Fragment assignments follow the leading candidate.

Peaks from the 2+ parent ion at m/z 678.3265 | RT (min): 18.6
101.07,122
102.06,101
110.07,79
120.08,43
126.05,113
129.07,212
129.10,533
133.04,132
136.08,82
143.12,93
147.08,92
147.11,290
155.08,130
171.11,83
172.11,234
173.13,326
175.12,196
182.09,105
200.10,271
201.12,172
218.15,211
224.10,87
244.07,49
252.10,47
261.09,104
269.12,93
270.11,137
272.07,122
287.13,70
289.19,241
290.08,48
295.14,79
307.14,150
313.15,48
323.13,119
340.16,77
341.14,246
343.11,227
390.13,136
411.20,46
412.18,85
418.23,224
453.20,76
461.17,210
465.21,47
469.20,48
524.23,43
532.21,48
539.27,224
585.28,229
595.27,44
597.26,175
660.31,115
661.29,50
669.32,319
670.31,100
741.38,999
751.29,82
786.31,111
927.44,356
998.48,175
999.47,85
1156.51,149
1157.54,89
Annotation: 101.07: a1 | 102.06: imm. E | 129.07: int(AG) | 129.10: y1-H2O | 147.11: y1 | 172.11: a2 | 182.09: b2-H2O | 200.10: b2 | 201.12: y2-NH3 | 218.15: y2 | 269.12: b3-H2O | 270.11: b3-NH3 | 287.13: b3 | 289.19: y3 | 340.16: b4-H2O | 341.14: b4-NH3 | 411.20: b5-H2O | 412.18: b5-NH3 | 418.23: y4 | 453.20: int(EPPE) | 469.20: b6-NH3 | 524.23: int(PPEEA) | 595.27: int(PPEEAA) | 597.26: b7-H2O | 669.32: parent-H2O^2 | 741.38: y7 | 927.44: y9 | 998.48: y10
Peptide: QASAAGEPPEEAAK
Assignment confidence: confident
Precursor error: +1.5 ppm; Share of listed intensity explained: 58%; Backbone bonds with an ion: 9 of 13; Organism: Giardia intestinalis; Residues whose order the peaks leave open: Q1-A2, G6-E7, P8-E10

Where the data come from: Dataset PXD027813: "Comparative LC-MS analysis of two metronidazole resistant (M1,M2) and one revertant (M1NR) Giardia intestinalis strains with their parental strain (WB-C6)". The sample is from Giardia lamblia ATCC 50803. Sample conditions: material: trophozoite cells; medium: TYI-S-33; strain: WB-C6; genotype: parental, metronidazole sensitive. Proteins were subjected to digestion with trypsin. Run on Q Exactive Plus, fragmented with HCD.